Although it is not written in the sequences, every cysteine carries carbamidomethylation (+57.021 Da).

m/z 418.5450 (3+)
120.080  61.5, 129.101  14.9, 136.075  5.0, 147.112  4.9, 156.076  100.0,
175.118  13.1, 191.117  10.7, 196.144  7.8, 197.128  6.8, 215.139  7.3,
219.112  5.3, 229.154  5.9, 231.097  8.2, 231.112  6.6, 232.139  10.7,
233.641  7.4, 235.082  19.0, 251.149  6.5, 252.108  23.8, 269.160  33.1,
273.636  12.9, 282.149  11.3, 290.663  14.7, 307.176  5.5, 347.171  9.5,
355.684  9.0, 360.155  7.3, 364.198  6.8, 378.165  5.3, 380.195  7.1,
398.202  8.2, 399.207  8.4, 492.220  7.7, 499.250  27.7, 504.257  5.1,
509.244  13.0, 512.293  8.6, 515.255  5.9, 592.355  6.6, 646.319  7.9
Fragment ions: 156.076 [y1 +H]; 269.160 [y2 +I]; 398.202 [y3 +E]; 499.250 [y4 +T]; 646.319 [y5 +F]; 252.108 [b2 +NH]; 509.244 [b4 +KE]; 251.149 [y2-H2O]; 380.195 [y3-H2O]; 235.082 [b2-NH3]; 492.220 [b4-NH3]; 231.097 [TE internal]; 360.155 [FTE-H2O internal]; 378.165 [FTE internal]; 120.080 [imm(F)]
Candidate sequences:
  NHKEVFTEIH (confidence 0.99)
Modified residues: none; Formula: C56H84N16O17; Error: -5.5 ppm; Bonds covered: 7 of 9; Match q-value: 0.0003

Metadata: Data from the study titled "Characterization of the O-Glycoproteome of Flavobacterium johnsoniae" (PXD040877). Sample: Flavobacterium johnsoniae UW101. The digesting enzyme was trypsin. The peptides were measured on Orbitrap Fusion Lumos.